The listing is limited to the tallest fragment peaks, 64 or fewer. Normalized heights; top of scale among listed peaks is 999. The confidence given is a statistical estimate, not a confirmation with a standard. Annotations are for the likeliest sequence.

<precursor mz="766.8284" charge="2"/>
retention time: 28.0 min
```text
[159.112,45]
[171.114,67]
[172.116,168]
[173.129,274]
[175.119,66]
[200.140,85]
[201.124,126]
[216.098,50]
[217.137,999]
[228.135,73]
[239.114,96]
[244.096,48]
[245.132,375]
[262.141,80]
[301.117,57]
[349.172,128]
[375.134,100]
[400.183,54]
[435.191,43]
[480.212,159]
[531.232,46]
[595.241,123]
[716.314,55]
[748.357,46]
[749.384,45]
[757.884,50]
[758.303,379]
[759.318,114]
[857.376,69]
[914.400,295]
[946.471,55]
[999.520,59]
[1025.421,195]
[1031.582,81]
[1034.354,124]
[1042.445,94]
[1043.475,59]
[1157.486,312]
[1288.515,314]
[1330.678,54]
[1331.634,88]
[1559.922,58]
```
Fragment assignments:
  262.14 y2
  349.17 y3
  480.21 y4
  595.24 y5
  758.30 y6
  857.38 y7
  914.40 y8
  1042.45 y9
  1157.49 y10
  1288.52 y11
  245.13 b2
  1025.42 y9-NH3
  217.14 a2
  216.10 internal DQ-CO
  244.10 internal DQ
  301.12 internal DQG
  375.13 internal MDQ
  400.18 internal DQGV
  435.19 internal GVYD
Possible identities:
1) MLMDQGVYDMSDK (confidence 0.99)
Modified residues: none
Molecular formula: C63H101N15O23S3
Monoisotopic mass: 1531.6357 Da
Precursor mass error: +4.3 ppm
Explained intensity: 67%
Cleavages seen: 10 of 12
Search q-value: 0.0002
Specificity: one end was not made by the enzyme
Order not shown by the fragments: M1-L2, D12-K13

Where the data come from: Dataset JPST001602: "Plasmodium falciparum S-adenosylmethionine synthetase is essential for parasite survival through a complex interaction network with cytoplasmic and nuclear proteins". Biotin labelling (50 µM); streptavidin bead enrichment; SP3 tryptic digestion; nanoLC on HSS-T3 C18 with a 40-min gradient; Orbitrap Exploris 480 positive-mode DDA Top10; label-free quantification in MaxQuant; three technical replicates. Recorded for this sample: organism: Plasmodium falciparum; strain: NF54; extract: streptavidin pull-down of biotinylated proteins; method: nanoLC-MS/MS Orbitrap Exploris 480 DDA positive mode. Digestion: trypsin. The data were collected using HCD fragmentation.